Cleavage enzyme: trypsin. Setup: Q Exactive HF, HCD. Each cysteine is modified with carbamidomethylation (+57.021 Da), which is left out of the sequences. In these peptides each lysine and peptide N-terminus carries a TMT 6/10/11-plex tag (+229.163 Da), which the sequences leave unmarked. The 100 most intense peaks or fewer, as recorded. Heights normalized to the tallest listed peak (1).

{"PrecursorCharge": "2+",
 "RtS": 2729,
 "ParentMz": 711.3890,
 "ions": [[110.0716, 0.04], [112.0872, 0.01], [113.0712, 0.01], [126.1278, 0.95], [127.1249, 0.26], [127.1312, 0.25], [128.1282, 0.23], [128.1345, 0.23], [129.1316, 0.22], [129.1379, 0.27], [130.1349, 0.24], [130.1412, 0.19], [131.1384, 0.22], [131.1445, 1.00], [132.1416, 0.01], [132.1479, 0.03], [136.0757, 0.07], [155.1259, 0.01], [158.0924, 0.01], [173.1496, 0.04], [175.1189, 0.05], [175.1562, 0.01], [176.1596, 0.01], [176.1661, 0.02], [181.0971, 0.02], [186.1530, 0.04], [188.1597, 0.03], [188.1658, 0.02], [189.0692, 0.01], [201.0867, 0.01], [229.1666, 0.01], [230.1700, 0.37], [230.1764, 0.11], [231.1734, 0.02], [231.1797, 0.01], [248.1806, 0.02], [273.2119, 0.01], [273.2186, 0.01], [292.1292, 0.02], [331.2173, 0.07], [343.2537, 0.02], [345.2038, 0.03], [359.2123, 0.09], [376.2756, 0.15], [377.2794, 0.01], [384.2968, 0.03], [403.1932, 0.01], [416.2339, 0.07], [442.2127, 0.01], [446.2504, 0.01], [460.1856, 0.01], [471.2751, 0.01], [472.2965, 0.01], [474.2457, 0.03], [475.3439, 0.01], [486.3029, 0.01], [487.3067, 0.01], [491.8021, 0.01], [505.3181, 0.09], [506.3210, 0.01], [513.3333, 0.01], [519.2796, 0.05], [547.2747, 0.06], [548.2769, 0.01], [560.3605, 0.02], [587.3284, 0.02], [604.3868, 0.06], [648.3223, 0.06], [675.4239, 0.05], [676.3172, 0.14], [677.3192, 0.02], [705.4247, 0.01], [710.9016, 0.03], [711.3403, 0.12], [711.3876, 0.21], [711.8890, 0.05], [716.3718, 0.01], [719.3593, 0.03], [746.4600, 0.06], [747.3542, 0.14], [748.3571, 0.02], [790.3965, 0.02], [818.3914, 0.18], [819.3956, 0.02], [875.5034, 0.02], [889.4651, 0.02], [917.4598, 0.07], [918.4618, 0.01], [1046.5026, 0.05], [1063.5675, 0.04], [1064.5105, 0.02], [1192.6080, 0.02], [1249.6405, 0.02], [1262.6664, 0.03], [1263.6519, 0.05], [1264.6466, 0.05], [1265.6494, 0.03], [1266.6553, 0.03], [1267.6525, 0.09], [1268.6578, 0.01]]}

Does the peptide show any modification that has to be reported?
Modifications to report: none.

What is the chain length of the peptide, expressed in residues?
Length: 9 residues.

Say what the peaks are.
131.14 reporter ion; 126.13 reporter ion; 230.17 tag ion; 129.14 reporter ion; 127.12 reporter ion; 127.13 reporter ion; 130.13 reporter ion; 128.13 reporter ion; 128.13 reporter ion; 129.13 reporter ion; 131.14 reporter ion; 711.39 parent^2; 130.14 reporter ion; 818.39 b6; 376.28 y1; 747.35 b5; 676.32 b4; 505.32 y2; 359.21 b1; 917.46 b7; 416.23 b2; 331.22 a1; 746.46 y5; 604.39 y3; 547.27 b3; 648.32 a4; 675.42 y4; 519.28 a3; 1046.50 b8; 711.89 parent^2+i; 1063.57 y8; 132.15 reporter ion+i; 719.36 a5; 790.40 a6; 875.50 y6; 819.40 b6+i; 231.17 tag ion+i; 748.36 b5+i; 677.32 b4+i; 889.47 a7; 377.28 y1+i; 487.31 y2-H2O; 918.46 b7+i; 132.14 reporter ion+i; 548.28 b3+i; 189.07 internal GM; 506.32 y2+i; 201.09 internal EA

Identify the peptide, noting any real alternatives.
EGMEAAVEK [secure]